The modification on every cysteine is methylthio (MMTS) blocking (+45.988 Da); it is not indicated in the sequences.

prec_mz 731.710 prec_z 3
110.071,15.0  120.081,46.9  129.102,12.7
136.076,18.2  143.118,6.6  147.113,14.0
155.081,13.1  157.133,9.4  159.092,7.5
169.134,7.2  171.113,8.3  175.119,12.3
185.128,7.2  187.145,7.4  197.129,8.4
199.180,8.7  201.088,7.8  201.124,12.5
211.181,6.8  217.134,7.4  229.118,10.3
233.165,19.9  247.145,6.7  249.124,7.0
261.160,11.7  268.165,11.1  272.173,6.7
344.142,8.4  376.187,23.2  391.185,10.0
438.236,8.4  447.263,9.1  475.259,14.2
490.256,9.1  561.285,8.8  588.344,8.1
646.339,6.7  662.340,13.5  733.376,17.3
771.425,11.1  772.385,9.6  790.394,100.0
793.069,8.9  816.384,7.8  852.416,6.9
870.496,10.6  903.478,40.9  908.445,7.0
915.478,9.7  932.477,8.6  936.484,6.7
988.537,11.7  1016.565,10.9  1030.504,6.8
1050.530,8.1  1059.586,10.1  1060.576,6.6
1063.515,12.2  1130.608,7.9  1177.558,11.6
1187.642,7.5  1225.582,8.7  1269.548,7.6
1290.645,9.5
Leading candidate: IFDVIETNMNLIGATAVEDK [secure]
Molecular formula: C96H157N23O33S; Calculated mass: 2192.1035 Da; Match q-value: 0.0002; Neutral mass: 2192.108 Da
Peak labels:
120.081 imm F
129.102 y1-H2O
143.118 int. IG-CO
147.113 y1
171.113 int. IG
201.124 int. VE-CO
229.118 int. VE
233.165 a2
261.160 b2
376.187 b3
391.185 y3
447.263 a4
475.259 b4
490.256 y4
561.285 y5
588.344 b5
662.340 y6
733.376 y7
772.385 y8-H2O
790.394 y8
903.478 y9
932.477 b8
1016.565 y10
1063.515 b9
1130.608 y11
1177.558 b10
1290.645 b11

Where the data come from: The sample comes from Rattus norvegicus. Recorded for this sample: strain: BXH6 recombinant inbred; material: liver; genotype: Tuft1 nonsense mutant. Protease: trypsin. Fragmentation by HCD; spectra measured on Orbitrap Exploris 480.